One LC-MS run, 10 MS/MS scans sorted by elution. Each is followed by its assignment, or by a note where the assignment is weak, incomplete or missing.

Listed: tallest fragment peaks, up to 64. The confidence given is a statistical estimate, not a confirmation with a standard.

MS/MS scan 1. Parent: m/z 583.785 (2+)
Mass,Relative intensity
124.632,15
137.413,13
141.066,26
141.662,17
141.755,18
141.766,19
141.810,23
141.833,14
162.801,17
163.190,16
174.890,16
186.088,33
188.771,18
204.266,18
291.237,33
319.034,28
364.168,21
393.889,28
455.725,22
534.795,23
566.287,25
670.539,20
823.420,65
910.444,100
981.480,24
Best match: GGAASGSDSADK[Label:13C(6)15N(2)]K[Label:13C(6)15N(2)]
Match probability: 70%
Measured neutral mass: 1165.555 Da
Marked peaks:
- 291.24: y2
- 823.42: y8
- 910.44: y9
- 455.73: y9++
- 981.48: y10
- 186.09: b3

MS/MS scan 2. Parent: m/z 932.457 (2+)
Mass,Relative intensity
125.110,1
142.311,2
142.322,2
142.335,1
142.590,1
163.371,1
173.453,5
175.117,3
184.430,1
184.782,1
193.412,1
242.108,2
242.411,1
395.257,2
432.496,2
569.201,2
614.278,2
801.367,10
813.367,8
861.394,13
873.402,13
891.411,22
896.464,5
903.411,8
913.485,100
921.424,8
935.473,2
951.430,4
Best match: not identified
Measured neutral mass: 1862.899 Da

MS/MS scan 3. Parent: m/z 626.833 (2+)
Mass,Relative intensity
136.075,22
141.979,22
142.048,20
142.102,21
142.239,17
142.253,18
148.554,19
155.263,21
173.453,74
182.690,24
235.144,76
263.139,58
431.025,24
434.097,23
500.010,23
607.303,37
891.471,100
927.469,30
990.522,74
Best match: VYVGNLGNNGNK[Label:2H(4)]
Match probability: 80%
Measured neutral mass: 1251.651 Da
Marked peaks:
- 607.30: y6
- 891.47: y9
- 990.52: y10
- 263.14: b2
- 235.14: a2
- 136.08: immonium Y

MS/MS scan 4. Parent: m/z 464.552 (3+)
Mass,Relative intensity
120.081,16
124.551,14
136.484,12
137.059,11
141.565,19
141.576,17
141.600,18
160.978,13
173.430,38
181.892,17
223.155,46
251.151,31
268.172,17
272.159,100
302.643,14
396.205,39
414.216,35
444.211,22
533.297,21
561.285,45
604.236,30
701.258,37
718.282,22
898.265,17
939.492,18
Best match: HIYFINC[Carbamidomethyl]GDSR[Label:13C(6)15N(4)]
Match probability: 99%
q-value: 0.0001; Measured neutral mass: 1390.634 Da
Marked peaks:
- 272.16: y2
- 444.21: y4
- 604.24: y5
- 718.28: y6
- 251.15: b2
- 414.22: b3
- 561.29: b4
- 701.26: y6-NH3
- 396.21: b3-H2O
- 223.16: a2
- 120.08: immonium F

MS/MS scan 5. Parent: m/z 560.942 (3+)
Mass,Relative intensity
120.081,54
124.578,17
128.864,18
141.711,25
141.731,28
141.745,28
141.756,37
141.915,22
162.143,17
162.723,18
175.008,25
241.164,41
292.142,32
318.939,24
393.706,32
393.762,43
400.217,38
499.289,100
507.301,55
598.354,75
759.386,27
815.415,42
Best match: PGHLQEGFGC[Carbamidomethyl]VVTNR[Label:13C(6)15N(4)]
Match probability: 90%
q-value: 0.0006; Measured neutral mass: 1679.804 Da
Marked peaks:
- 400.22: y3
- 499.29: y4
- 598.35: y5
- 815.42: y7
- 292.14: b3
- 120.08: immonium F

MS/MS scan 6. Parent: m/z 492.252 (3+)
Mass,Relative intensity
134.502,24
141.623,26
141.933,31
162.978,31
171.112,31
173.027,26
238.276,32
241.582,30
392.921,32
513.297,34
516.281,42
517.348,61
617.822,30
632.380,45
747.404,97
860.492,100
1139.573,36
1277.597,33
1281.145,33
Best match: IGADEEIDDFK[Label:2H(4)]GR[Label:13C(6)]
Match probability: 90%
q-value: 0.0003; Measured neutral mass: 1473.734 Da
Marked peaks:
- 517.35: y4
- 632.38: y5
- 747.40: y6
- 860.49: y7
- 171.11: b2
- 1277.60: b12-NH3

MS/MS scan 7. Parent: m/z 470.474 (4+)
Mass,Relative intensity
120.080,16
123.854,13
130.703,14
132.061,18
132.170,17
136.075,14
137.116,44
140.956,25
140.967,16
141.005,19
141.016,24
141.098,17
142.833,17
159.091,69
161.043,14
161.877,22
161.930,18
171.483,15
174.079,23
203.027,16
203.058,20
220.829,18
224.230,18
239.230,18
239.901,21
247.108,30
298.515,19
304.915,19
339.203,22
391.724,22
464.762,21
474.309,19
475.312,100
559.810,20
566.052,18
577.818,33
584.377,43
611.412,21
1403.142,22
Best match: EYWMDPEGEMK[Label:13C(6)15N(2)]PGR[Label:13C(6)15N(4)]K[Label:13C(6)15N(2)]
Match probability: 80%
Measured neutral mass: 1877.867 Da
Marked peaks:
- 475.31: y4
- 611.41: y5
- 464.76: y8++
- 577.82: y10++
- 137.12: y1-H2O
- 136.08: immonium Y
- 159.09: immonium W

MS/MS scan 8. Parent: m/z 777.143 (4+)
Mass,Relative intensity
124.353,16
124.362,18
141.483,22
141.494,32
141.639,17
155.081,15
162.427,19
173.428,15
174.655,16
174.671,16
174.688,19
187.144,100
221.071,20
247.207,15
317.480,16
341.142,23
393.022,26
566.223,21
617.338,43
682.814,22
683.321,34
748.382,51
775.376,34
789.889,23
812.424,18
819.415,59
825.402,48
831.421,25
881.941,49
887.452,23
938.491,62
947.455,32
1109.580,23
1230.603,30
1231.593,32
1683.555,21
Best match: TLTSQDDK[Label:13C(6)15N(2)]PLNYGHALLPGEGAAMAEYVK[Label:13C(6)15N(2)]
Match probability: 90%
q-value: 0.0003; Measured neutral mass: 3104.543 Da
Marked peaks:
- 617.34: y5
- 748.38: y6
- 819.42: y7
- 1230.60: y12
- 789.89: b14++
- 825.40: b15++
- 881.94: b16++
- 938.49: b17++
- 187.14: a2
- 155.08: int. PG

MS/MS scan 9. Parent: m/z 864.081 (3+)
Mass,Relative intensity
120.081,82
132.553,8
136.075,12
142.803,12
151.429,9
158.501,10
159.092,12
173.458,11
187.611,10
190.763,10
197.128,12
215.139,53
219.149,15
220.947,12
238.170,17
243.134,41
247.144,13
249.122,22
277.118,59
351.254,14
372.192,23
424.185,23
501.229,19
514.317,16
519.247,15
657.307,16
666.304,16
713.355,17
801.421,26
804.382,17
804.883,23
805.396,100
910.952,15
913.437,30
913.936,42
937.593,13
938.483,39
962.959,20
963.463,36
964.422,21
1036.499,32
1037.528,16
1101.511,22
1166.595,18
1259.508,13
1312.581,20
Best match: ELFEFVTDPSITHENMDAYLSK[Label:2H(4)]
Match probability: 90%
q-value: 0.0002; Measured neutral mass: 2589.221 Da
Marked peaks:
- 238.17: y2
- 351.25: y3
- 514.32: y4
- 713.36: y12++
- 805.40: y14++
- 913.44: y16++
- 962.96: y17++
- 1036.50: y18++
- 243.13: b2
- 519.25: b4
- 666.30: b5
- 372.19: b3-H2O
- 501.23: b4-H2O
- 215.14: a2
- 219.15: int. FV-CO
- 247.14: int. FV
- 249.12: int. FE-CO
- 277.12: int. FE
- 424.19: int. FEF
- 120.08: immonium F
- 136.08: immonium Y
- 913.94: y16++ isotope
- 963.46: y17++ isotope

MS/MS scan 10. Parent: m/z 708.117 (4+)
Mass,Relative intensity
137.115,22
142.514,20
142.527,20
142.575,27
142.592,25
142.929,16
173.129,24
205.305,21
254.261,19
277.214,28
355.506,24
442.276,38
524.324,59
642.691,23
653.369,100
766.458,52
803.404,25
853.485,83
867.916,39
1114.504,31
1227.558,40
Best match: K[Label:13C(6)15N(2)]QDFDEDDILK[Label:13C(6)15N(2)]ELEELSLEAQGIK[Label:13C(6)15N(2)]
Match probability: 90%
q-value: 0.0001; Measured neutral mass: 2828.439 Da
Marked peaks:
- 524.32: y5
- 653.37: y6
- 766.46: y7
- 853.49: y8
- 1227.56: b10
- 803.40: b13++
- 867.92: b14++
- 137.12: y1-H2O

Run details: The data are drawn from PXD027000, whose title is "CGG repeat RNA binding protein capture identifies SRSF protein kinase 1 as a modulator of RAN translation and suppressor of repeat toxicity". Sample: Homo sapiens. Recorded for this sample: strain: HEK293T; material: cells; extract: FLAG pull-down of PP7-tagged RNA. The digest was prepared with trypsin. Peptides were fragmented with HCD and the spectra were recorded on Orbitrap Fusion.